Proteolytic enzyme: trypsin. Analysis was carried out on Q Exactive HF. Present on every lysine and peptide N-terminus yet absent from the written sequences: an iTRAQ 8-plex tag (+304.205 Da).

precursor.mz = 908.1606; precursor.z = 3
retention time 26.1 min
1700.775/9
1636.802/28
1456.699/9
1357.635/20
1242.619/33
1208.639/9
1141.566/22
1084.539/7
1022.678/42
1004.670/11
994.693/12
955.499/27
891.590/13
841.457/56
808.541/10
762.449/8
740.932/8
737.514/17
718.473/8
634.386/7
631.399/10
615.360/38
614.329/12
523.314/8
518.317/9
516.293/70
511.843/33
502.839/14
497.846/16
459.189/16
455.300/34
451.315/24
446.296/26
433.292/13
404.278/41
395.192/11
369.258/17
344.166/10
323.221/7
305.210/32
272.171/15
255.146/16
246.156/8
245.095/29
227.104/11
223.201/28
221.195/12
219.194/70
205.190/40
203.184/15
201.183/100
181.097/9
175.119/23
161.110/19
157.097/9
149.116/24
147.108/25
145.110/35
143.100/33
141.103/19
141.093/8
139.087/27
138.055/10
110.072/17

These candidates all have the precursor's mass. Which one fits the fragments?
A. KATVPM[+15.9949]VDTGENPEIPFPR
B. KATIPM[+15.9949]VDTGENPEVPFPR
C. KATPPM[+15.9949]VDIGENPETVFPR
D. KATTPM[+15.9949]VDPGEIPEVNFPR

B

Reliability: very high, 99%
Annotation: 516.293: y4, 841.457: y7, 1022.678: b4, 615.360: y5, 455.300: b3(2+), 1242.619: y11, 511.843: b4(2+), 305.210: whole tag, 245.095: int PM[+15.9949], 1636.802: y15-CH4SO, 955.499: y8, 446.296: b3-H2O(2+), 175.119: y1, 1141.566: y10, 1357.635: y12, 737.514: b1, 369.258: b1(2+), 459.189: int PM[+15.9949]VD, 255.146: y2-NH3, 272.171: y2, 502.839: b4-H2O(2+), 891.590: b3-H2O, 227.104: int PE, 1004.670: b4-H2O, 344.166: int PM[+15.9949]V, 808.541: b2, 1456.699: y13, 1700.775: y15, 740.932: b8(2+), 1084.539: y9